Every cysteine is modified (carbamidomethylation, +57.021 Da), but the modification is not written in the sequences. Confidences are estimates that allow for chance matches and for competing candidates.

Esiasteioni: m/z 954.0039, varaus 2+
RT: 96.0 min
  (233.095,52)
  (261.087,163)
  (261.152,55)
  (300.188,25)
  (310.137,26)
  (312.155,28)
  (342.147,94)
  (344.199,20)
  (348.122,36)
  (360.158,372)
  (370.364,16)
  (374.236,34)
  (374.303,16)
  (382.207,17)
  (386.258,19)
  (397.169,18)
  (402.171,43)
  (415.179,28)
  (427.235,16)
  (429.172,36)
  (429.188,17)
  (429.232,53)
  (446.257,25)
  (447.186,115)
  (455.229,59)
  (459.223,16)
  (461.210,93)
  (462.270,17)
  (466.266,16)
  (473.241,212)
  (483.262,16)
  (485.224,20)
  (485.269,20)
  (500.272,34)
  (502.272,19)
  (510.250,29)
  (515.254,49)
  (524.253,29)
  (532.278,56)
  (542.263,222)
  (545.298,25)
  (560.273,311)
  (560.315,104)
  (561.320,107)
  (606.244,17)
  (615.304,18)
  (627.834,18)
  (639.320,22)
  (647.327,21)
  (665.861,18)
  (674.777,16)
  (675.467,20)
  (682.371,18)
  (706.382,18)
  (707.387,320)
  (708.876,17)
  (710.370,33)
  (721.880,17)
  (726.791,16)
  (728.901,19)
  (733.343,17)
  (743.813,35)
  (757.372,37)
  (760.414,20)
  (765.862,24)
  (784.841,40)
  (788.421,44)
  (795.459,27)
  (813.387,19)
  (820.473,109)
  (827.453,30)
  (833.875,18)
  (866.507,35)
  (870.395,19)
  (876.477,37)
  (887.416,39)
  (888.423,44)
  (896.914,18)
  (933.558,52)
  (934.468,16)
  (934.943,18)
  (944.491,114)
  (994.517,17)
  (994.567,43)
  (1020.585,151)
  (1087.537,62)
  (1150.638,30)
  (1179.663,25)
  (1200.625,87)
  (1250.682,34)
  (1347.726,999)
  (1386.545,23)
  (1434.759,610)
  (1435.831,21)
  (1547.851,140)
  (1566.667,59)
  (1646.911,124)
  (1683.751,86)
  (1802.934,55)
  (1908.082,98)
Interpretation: EMVLSPTESLIFWINK
Confidence: high, 99%
Modified residues: none
Calculated monoisotopic mass: 1905.9910 Da
Mass error: +1.2 ppm
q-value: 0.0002
From protein: Low-density lipoprotein receptor-related protein 2 isoform X1 (si:dkey-88l16.3, A0A9R0A8Y0)
Observed mass: 1905.993 Da
Order not fixed by the main ion series: E1-M2, T7-E8, N15-K16
Fragment annotation: 233.10 -> a2, 261.09 -> b2, 261.15 -> y2, 342.15 -> b3-H2O, 344.20 -> internal MVL, 360.16 -> b3, 374.24 -> y3, 415.18 -> internal SPTE, 455.23 -> b4-H2O, 473.24 -> b4, 532.28 -> a5, 542.26 -> b5-H2O, 560.27 -> b5, 560.32 -> y4, 639.32 -> b6-H2O, 665.86 -> y11-NH3 2+, 707.39 -> y5, 708.88 -> y12-H2O 2+, 820.47 -> y6, 887.42 -> b8, 888.42 -> b8 iso1, 933.56 -> y7, 1020.59 -> y8, 1087.54 -> b10, 1200.63 -> b11, 1250.68 -> y10, 1347.73 -> y11, 1434.76 -> y12, 1547.85 -> y13, 1646.91 -> y14

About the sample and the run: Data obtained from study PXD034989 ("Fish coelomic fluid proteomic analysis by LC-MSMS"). Protein digestion was performed with trypsin. The mass spectrometer used for acquisition was timsTOF Pro.